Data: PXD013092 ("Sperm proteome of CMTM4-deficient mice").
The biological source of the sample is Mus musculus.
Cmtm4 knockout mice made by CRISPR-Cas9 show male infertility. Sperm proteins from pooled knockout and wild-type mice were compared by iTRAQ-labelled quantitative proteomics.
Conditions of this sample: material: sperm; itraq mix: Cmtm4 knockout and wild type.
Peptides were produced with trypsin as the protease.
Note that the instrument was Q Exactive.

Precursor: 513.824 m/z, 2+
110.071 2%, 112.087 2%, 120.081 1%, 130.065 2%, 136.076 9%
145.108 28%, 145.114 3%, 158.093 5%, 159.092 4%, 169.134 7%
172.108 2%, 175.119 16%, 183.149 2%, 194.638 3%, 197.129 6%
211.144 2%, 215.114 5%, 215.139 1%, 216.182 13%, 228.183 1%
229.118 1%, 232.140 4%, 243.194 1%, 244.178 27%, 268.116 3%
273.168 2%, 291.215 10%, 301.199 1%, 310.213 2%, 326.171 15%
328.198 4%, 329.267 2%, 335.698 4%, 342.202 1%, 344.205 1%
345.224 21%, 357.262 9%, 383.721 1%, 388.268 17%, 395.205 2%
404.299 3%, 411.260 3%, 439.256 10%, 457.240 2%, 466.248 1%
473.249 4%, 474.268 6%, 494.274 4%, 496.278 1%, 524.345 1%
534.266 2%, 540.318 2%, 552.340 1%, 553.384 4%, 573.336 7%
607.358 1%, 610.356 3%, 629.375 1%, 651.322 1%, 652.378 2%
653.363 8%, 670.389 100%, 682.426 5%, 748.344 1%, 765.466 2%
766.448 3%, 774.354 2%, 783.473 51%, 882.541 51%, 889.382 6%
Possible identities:
1) [+144.1021]-VLPVELGR - confident
Mods: an iTRAQ 4-plex tag on the N-terminus
Elemental formula: C44[13C]3H83N12[15N]O12
Monoisotopic mass: 1025.6355 Da
Intensity explained: 71%
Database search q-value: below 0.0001
Observed mass: 1025.633 Da
Identified fragments:
112.09 → imm. R-NH3
145.11 → intact tag
158.09 → y1-NH3
169.13 → internal PV-CO
175.12 → y1
183.15 → internal LP-CO
197.13 → internal PV
211.14 → internal LP
215.11 → y2-NH3
216.18 → a1
229.12 → internal VE
232.14 → y2
244.18 → b1
310.21 → internal LPV
326.17 → internal PVE
328.20 → y3-NH3
329.27 → a2
335.70 → y6^2
342.20 → internal VEL
345.22 → y3
357.26 → b2
439.26 → internal LPVE
457.24 → y4-NH3
474.27 → y4
496.28 → internal PVELG
553.38 → b4
573.34 → y5
652.38 → y6-H2O
653.36 → y6-NH3
670.39 → y6
682.43 → b5
765.47 → y7-H2O
766.45 → y7-NH3
783.47 → y7